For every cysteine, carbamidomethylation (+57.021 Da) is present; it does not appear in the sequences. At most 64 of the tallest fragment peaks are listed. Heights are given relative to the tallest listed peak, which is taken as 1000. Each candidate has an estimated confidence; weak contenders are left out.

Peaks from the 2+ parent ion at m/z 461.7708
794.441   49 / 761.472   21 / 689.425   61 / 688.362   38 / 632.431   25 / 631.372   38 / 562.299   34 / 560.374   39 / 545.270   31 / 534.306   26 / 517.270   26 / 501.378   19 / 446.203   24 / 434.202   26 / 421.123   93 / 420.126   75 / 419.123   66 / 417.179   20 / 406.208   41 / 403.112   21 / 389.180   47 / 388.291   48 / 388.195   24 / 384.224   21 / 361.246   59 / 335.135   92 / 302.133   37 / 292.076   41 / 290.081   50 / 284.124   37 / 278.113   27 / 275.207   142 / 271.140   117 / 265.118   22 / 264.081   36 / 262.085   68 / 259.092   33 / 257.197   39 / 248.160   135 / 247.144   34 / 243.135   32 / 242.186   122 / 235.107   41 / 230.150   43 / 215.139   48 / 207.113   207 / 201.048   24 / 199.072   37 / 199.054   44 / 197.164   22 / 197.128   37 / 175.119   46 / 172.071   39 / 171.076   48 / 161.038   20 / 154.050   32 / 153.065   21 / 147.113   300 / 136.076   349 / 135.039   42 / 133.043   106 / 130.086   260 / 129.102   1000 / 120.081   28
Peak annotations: {"y1 +K": 147.11, "y2 +T": 248.16, "y3 +I": 361.25, "y6 +NGV": 631.37, "y7 +Y": 794.44, "b3 +KYN": 406.21, "b5 +GV": 562.30, "y1-H2O": 129.10, "y1-NH3": 130.09, "y2-H2O": 230.15, "b3-H2O": 388.20, "b3-NH3": 389.18, "b4-NH3": 446.20, "b5-NH3": 545.27, "a5": 534.31, "int NGV": 271.14, "int YNG": 335.14, "int NGVI": 384.22, "int YNGV": 434.20, "imm(Y)": 136.08}
Leading candidate: KYNGVITK
Match confidence: 99%
Calculated monoisotopic mass: 921.5284 Da
Backbone bonds with an ion: 6 of 7
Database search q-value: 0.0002
Taxon: Treponema denticola
Neutral mass: 921.527 Da

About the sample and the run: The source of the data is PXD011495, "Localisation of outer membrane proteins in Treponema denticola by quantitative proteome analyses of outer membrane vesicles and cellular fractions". The analysed material came from Treponema denticola ATCC 35405. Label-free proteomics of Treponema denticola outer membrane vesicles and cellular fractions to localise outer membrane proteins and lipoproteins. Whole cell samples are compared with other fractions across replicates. SDS-PAGE for 6 min, in-gel trypsin digestion, Orbitrap (Q Exactive) LC-MS/MS, label-free quantification with MaxQuant. The sample: strain: ATCC 35405. Digest: trypsin. What were the spectra measured on? Q Exactive.